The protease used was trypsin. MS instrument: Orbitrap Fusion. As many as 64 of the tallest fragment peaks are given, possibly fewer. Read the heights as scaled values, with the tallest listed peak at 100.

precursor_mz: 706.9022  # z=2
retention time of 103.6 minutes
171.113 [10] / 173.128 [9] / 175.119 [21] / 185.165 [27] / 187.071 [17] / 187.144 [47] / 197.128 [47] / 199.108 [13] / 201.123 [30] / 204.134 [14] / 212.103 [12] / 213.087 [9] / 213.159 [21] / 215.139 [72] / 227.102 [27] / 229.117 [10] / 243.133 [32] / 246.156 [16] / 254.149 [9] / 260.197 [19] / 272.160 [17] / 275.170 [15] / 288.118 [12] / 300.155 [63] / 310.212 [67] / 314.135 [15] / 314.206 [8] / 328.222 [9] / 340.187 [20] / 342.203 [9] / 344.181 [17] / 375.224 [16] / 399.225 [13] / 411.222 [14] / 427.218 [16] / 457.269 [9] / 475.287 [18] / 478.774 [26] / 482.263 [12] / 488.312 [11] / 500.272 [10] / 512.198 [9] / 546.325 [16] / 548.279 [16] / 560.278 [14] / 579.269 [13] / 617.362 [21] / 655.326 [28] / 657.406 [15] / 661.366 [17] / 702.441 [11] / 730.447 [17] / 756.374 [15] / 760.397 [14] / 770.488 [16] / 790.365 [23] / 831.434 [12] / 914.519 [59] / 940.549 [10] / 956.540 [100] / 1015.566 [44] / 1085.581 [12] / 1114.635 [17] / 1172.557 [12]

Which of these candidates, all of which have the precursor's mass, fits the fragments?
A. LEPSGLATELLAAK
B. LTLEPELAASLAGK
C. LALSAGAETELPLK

Which one? B, LTLEPELAASLAGK.

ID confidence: 99%
Annotation: 187.144 a2 | 197.128 b2-H2O | 204.134 y2 | 215.139 b2 | 254.149 internal-ASL-H2O | 272.160 internal-ASL | 275.170 y3 | 310.212 b3-H2O | 328.222 b3 | 340.187 internal-LEP | 344.181 internal-TLE | 411.222 internal-PELA | 457.269 b4 | 475.287 y5 | 478.774 y10(2+) | 482.263 internal-PELAA | 546.325 y6 | 617.362 y7 | 730.447 y8 | 956.540 y10 | 1085.581 y11
Likely interfering peptide: ADIVTPDTLIDIK, charge 2, m/z 707.40; its peaks: 187.071 b2 | 260.197 y2 | 300.155 b3 | 375.224 y3 | 399.225 b4 | 500.272 b5 | 702.441 y6 | 914.519 y8 | 1015.566 y9 | 1114.635 y10